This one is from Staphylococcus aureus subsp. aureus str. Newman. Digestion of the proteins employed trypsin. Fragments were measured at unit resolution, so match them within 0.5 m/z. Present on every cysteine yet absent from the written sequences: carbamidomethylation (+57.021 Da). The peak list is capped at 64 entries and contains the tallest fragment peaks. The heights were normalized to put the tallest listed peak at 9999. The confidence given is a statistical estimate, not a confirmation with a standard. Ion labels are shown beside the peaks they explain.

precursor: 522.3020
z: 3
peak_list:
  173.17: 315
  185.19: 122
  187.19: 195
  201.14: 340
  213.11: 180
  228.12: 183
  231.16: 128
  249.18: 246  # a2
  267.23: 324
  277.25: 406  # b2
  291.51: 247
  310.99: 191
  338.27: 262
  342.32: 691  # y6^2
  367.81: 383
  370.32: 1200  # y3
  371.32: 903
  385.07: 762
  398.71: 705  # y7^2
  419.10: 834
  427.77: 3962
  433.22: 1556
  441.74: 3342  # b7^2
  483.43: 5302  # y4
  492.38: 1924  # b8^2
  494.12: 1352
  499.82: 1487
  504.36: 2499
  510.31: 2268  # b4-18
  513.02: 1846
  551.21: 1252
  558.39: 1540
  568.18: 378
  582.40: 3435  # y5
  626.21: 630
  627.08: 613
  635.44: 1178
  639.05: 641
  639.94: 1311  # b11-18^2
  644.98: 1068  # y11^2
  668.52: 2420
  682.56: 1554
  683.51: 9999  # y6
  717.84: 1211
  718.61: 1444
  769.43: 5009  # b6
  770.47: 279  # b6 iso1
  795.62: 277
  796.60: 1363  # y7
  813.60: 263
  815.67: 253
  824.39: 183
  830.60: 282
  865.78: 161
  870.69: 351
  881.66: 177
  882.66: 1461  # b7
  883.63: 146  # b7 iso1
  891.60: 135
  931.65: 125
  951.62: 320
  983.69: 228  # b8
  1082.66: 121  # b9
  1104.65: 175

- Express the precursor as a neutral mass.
  From (m/z − 1.00728) × 3 we get 1563.884 Da.

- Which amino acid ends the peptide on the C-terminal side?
  The residue is lysine (K).

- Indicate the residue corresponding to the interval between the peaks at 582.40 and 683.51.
  The distance between the peaks is 101.11, which fits the residue mass of threonine (T), 101.05.

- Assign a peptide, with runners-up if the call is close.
  1) FEK[+8.0142]DQLITVITNK[+8.0142], probability 0.99